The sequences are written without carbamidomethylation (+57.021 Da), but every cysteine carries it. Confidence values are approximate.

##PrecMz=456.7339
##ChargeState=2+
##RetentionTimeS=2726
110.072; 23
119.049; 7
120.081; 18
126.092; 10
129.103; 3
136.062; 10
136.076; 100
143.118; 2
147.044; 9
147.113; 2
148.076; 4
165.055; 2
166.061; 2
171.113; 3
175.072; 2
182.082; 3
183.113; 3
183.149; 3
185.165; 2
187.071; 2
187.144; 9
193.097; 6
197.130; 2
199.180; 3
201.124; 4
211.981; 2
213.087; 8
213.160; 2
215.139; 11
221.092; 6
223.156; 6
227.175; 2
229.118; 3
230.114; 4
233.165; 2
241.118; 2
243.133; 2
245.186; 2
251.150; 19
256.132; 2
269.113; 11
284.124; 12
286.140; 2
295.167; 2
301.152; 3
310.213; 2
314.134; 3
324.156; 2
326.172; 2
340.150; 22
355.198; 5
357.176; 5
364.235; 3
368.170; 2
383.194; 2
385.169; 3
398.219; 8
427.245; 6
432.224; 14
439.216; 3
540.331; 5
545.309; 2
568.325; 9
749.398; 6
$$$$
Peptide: YGFIHLY
Confidence: very likely
Mods: none | Molecular formula: C47H61N9O10 | Monoisotopic mass: 911.4541 Da | Mass error: -1.0 ppm | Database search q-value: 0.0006 | Organism: Saccharomyces cerevisiae | Cleavage: one end was not made by the enzyme | Stretches of unproven order: none
Fragment annotation: imm H = 110.072; imm F = 120.081; imm Y = 136.076; y1 = 182.082; a2 = 193.097; b2 = 221.092; int IH-CO = 223.156; int IH = 251.150; y2 = 295.167; int IHL = 364.235; int FIH = 398.219; y3 = 432.224; y4 = 545.309; y6 = 749.398

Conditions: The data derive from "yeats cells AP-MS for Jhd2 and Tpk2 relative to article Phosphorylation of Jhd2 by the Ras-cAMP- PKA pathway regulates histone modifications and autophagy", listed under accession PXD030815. The sample comes from Saccharomyces cerevisiae. The sample: material: affinity-purified protein complexes from cell lysate; medium: YPD rich medium; time: grown to OD600 1.0; extract: anti-FLAG or IgG bead affinity purification, on-bead trypsin digest. Peptides were generated by digestion with trypsin. Mass spectrometer: Q Exactive HF. Fragmentation method: HCD.